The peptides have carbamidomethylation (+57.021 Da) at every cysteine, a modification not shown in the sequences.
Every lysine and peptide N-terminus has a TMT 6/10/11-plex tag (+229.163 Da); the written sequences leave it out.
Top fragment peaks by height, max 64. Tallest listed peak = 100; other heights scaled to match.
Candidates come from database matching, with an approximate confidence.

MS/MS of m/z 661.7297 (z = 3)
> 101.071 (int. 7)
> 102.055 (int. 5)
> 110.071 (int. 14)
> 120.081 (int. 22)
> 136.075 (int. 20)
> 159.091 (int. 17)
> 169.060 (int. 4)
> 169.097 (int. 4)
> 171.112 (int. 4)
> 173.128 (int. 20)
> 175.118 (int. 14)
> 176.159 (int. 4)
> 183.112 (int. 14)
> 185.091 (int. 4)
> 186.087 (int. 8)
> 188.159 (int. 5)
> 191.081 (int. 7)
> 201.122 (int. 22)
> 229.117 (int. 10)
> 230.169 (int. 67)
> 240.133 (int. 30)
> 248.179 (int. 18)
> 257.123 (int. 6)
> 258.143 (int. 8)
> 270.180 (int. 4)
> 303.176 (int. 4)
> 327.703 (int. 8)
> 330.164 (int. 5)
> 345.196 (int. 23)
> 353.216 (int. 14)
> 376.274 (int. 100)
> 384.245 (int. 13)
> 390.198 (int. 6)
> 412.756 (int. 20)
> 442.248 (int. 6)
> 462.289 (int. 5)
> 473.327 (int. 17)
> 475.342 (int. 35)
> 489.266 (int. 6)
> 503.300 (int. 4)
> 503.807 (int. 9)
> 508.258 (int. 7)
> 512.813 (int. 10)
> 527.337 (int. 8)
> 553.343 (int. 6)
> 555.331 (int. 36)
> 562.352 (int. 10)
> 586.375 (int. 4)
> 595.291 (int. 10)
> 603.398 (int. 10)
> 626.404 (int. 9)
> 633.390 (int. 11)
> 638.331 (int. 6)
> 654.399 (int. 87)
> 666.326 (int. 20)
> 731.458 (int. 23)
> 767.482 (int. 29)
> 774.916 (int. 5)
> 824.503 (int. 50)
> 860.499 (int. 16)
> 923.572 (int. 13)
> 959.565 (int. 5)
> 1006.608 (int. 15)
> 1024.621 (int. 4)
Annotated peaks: 376.274 is y1 +K, 475.342 is y2 +V, 603.398 is y3 +Q, 731.458 is y5 +AG, 860.499 is y6 +E, 959.565 is y7 +V, 345.196 is b1 +D, 442.248 is b2 +P, 555.331 is b3 +I, 654.399 is b4 +V, 767.482 is b5 +I, 824.503 is b6 +G, 923.572 is b7 +V, 1024.621 is b8 +T, 586.375 is y3-NH3, 1006.608 is b8-H2O, 527.337 is a3, 626.404 is a4, 171.112 is internal IG, 173.128 is internal VT-CO, 183.112 is internal VT-H2O, 186.087 is internal GQ, 201.122 is internal VT, 229.117 is internal VE, 240.133 is internal GVT-H2O, 257.123 is internal AGQ, 258.143 is internal GVT, 270.180 is internal VIG, 330.164 is internal TVE, 101.071 is imm. Q, 102.055 is imm. E, 230.169 is whole tag
Peptide: DPIVIGVTVEAGQVK
Probability: 99%
Modifications: only the fixed ones | Monoisotopic mass: 1982.1818 Da | Matched intensity: 68% | Backbone bonds with an ion: 13 of 14 | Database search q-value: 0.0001 | Species: Mus musculus | Observed mass: 1982.167 Da | Residues the ladder does not order: A11-G12

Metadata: The sample comes from Mus musculus. Proteolytic enzyme: trypsin. The instrument was Q Exactive Plus, and the fragmentation method was HCD.